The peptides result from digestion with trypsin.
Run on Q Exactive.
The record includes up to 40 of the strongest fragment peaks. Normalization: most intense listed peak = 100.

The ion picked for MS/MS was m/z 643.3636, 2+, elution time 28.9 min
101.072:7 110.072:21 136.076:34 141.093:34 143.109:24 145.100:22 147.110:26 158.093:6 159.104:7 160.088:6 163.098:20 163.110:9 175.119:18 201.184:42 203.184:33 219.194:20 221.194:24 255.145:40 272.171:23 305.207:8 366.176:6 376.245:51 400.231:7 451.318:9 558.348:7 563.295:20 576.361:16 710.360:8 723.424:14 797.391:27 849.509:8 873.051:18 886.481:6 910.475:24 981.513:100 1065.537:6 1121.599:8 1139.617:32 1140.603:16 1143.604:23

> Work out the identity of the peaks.
y1 +R (175.119), y2 +P (272.171), y3 +Q (400.231), y4 +Y (563.295), y5 +F (710.360), y6 +S (797.391), y7 +L (910.475), b1 +(itraq8)-A (376.245), b3 +LS (576.361), b4 +F (723.424), b5 +Y (886.481), y1-NH3 (158.093), y2-NH3 (255.145), b3-H2O (558.348), imm(Q) (101.072), imm(Y) (136.076)

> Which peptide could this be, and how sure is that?
(itraq8)-ALSFYQPR
Assignment confidence: 0.99

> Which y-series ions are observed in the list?
y1, y2, y3, y4, y5, y6 and y7.

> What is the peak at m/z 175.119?
Peak m/z 175.119 -> y1: the last residue (R), charge 1+.

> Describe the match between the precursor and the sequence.
The calculated m/z is 643.3639, so the error is -0.5 ppm.